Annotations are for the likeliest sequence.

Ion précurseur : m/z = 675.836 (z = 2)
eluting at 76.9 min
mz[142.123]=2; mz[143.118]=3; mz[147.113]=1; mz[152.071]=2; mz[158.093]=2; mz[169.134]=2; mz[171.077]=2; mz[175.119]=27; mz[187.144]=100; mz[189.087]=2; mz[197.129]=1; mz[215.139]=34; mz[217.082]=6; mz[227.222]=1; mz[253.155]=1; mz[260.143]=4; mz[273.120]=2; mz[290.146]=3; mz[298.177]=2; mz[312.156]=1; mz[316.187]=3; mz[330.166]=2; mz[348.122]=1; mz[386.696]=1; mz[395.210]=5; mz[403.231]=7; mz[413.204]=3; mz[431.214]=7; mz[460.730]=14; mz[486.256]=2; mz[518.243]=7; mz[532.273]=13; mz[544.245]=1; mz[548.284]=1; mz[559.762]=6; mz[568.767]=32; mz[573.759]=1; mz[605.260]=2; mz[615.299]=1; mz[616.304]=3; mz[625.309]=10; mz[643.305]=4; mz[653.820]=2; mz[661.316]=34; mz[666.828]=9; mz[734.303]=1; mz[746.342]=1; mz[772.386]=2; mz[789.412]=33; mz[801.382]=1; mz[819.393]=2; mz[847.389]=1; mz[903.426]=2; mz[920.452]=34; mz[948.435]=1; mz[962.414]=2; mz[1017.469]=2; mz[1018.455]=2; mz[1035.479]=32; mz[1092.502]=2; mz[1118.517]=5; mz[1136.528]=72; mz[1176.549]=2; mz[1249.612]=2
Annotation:
- y1, 175.119
- y2, 290.146
- y3, 403.231
- y4, 532.273
- y5, 661.316
- y6, 789.412
- y6^2, 395.210
- y7, 920.452
- y7^2, 460.730
- y8, 1035.479
- y8^2, 518.243
- y9, 1136.528
- y9^2, 568.767
- y10, 1249.612
- y10^2, 625.309
- b2, 215.139
- b3, 316.187
- b4, 431.214
- b7, 819.393
- b8, 948.435
- b10, 1176.549
- y1-17, 158.093
- y2-17, 273.120
- y5-18, 643.305
- y6-17, 772.386
- y6-17^2, 386.696
- y7-17, 903.426
- y8-18, 1017.469
- y8-17, 1018.455
- y9-18, 1118.517
- y9-18^2, 559.762
- y10-18^2, 616.304
- b2-18, 197.129
- b3-18, 298.177
- b4-18, 413.204
- b5-18, 544.245
- b7-18, 801.382
- a2, 187.144
- precursor-18^2, 666.828
- int TD-28, 189.087
- int TD, 217.082
- int MK, 260.143
- int LTD-18, 312.156
- int LTD, 330.166
- int TDM, 348.122
Candidate peptides:
1) TLTDMKEELDR	almost certain
Formula: C55H95N15O22S | Explained intensity: 94% | Cleavages seen: 10 of 10 | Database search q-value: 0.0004 | From protein: Myosin-9 isoform X1 (myh9b, A0AC58J082) | Location: 1490-1500 | Observed mass: 1349.657 Da | Residues the ladder does not order: none

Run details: Species sampled: Danio rerio. Digestion protease: trypsin. Precursors were fragmented using HCD.